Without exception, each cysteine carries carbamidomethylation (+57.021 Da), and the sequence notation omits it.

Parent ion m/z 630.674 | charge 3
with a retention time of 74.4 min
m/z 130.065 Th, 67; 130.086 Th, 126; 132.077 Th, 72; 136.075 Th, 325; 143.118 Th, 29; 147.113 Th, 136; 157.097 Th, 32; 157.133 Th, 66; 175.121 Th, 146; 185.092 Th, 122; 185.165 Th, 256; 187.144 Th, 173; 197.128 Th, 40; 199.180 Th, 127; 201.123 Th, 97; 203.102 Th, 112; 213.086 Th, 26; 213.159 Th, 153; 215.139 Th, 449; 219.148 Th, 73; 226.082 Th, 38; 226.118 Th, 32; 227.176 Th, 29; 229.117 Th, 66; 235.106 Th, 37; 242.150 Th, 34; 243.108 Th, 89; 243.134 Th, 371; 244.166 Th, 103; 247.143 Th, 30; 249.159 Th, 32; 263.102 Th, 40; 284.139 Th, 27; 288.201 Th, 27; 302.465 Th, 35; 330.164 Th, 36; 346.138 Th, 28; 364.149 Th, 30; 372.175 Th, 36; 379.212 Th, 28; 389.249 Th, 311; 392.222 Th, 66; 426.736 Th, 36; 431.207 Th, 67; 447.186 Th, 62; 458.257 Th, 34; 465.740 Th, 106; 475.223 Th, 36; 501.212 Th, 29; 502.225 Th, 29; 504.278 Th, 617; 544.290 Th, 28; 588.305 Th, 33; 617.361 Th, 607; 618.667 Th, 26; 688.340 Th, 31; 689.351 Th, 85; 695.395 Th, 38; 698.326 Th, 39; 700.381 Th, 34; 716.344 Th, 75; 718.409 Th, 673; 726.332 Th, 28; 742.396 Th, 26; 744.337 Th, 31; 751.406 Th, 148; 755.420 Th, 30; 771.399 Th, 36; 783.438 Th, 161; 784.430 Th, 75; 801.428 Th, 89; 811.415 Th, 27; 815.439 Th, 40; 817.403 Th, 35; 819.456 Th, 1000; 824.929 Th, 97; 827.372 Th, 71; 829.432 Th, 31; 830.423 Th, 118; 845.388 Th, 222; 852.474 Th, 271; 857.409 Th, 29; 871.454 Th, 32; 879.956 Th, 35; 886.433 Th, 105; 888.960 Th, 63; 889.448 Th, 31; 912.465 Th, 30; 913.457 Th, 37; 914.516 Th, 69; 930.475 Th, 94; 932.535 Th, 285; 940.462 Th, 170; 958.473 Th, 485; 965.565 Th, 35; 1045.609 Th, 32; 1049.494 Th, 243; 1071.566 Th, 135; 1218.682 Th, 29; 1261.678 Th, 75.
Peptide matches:
1. IEEEKDTLLTTLDTLR, 0.99
Modifications: none
Elemental formula: C81H140N20O31
Explained intensity: 61%
Bond coverage: 15 of 15
Precursor neutral mass: 1889.000 Da
Order taken from the database: none
Fragment assignments:
y1: 175.121
int. TT-H2O: 185.092
int. LL-CO: 199.180
int. LD-CO: 201.123
int. TT: 203.102
a2: 215.139
int. LL: 227.176
int. LD: 229.117
b2: 243.134
y2: 288.201
int. DTL: 330.164
b3: 372.175
y3: 389.249
y8-NH3++: 458.257
b4: 501.212
y4: 504.278
y5: 617.361
y12++: 695.395
a6: 716.344
y6: 718.409
b6-H2O: 726.332
b6: 744.337
y13-NH3++: 751.406
y14-H2O++: 815.439
y7: 819.456
b7-H2O: 827.372
b7: 845.388
y15-H2O++: 879.956
y15++: 888.960
y8-H2O: 914.516
a8: 930.475
y8: 932.535
b8-H2O: 940.462
b8: 958.473
y9: 1045.609
b9: 1071.566
y11: 1261.678

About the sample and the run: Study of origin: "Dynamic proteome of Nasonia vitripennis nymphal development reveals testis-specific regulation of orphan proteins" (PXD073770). Origin (species): Nasonia vitripennis. Proteins were cut into peptides with trypsin. Measured on Q Exactive HF.